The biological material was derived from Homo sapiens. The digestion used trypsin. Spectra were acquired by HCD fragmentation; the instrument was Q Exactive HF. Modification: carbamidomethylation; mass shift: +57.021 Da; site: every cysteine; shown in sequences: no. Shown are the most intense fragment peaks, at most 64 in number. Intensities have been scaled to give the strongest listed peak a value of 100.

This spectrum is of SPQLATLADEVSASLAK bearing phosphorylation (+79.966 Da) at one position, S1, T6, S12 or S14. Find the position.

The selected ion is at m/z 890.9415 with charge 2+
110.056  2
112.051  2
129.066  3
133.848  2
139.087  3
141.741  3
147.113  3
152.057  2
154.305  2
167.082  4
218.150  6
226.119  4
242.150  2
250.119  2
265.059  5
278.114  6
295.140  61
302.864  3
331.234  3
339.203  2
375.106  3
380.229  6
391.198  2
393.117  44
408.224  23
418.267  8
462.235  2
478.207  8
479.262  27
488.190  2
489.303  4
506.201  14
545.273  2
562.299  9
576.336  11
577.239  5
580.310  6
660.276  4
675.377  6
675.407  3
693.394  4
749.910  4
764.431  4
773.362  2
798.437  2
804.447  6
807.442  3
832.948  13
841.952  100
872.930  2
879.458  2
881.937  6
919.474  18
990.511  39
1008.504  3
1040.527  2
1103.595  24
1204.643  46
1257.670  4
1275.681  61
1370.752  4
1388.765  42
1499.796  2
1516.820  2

Site: S1. Peptide: S[+79.9663]PQLATLADEVSASLAK. Placement on S1 fits b3 at 393.117, y12 at 1204.643 and y13 at 1275.681; placement on T6 does not. Modification at S1 explains b3 at 393.117, y12 at 1204.643 and y13 at 1275.681; modification at S12 does not. Checked against b3 at 393.117, y12 at 1204.643 and y13 at 1275.681: S1 fits, no fit for S14.

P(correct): 99%
Labelled peaks: 841.952 (parent-H3PO4++) | 1275.681 (y13) | 295.140 (b3-H3PO4) | 1204.643 (y12) | 393.117 (b3) | 1388.765 (y14) | 990.511 (y10) | 479.262 (b5-H3PO4) | 1103.595 (y11) | 408.224 (b4-H3PO4) | 919.474 (y9) | 506.201 (b4) | 576.336 (y6) | 418.267 (y4) | 478.207 (a4) | 218.150 (y2) | 804.447 (y8) | 580.310 (b6-H3PO4) | 881.937 (parent-H2O++) | 577.239 (b5) | 265.059 (b2) | 764.431 (b8-H3PO4) | 693.394 (b7-H3PO4) | 1257.670 (y13-H2O) | 226.119 (int. PQ) | 489.303 (y5) | 660.276 (b6-H2O) | 1370.752 (y14-H2O) | 749.910 (y15-H2O++) | 167.082 (b2-H3PO4) | 807.442 (y16++) | 375.106 (b3-H2O) | 675.407 (y7) | 331.234 (y3) | 147.113 (y1) | 1008.504 (b10-H3PO4) | 488.190 (b4-H2O) | 242.150 (int. QL) | 1516.820 (y15) | 339.203 (int. PQL) | 879.458 (b9-H3PO4) | 773.362 (b7-H2O) | 1499.796 (y15-NH3) | 798.437 (y16-H2O++)